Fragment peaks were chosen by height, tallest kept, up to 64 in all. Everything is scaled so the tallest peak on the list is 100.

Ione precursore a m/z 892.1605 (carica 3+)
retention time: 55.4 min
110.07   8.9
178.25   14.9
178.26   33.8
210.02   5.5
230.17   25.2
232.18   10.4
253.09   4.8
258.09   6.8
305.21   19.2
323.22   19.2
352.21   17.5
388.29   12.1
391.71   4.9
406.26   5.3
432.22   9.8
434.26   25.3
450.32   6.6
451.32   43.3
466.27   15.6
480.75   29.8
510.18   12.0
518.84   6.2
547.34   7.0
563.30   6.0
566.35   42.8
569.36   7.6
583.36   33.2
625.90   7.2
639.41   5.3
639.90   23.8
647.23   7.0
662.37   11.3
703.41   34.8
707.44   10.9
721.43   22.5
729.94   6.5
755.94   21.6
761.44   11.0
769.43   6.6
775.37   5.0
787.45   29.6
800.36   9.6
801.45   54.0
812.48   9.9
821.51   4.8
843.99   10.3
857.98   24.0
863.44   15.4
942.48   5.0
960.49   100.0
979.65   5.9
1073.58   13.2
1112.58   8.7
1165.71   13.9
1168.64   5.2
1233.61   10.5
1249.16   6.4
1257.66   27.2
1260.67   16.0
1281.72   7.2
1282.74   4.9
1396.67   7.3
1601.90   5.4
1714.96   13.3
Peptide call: (tmtpro)-ELK(tmtpro)GELYC(cam)LPC(cam)HDK(tmtpro)
Probability correct: 0.99
Theoretical neutral mass: 2673.4440 Da
Bonds covered: 13 of 13
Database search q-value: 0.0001
Measured neutral mass: 2673.460 Da
Annotation: 960.49 (y_5) | 801.45 (b_8++) | 451.32 (y_1) | 566.35 (y_2) | 703.41 (y_3) | 583.36 (b_5++) | 480.75 (y_5++) | 434.26 (b_1) | 857.98 (b_9++) | 639.90 (b_6++) | 721.43 (b_7++) | 305.21 (intact tag) | 352.21 (y_3++) | 863.44 (y_4) | 1165.71 (b_5) | 1714.96 (b_9) | 1073.58 (y_6) | 510.18 (int PC(cam)HD) | 1233.61 (y_7) | 432.22 (y_4++) | 110.07 (Imm-H) | 1112.58 (b_13++) | 1396.67 (y_8) | 547.34 (b_2) | 258.09 (int PC(cam)) | 518.84 (b_4++) | 979.65 (b_3) | 1601.90 (b_8) | 406.26 (a_1) | 942.48 (y_5-H2O) | 253.09 (int HD)

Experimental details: Organism: Mus musculus. Sample conditions: material: heart. enzyme=trypsin. Setup: Orbitrap Fusion Lumos, HCD.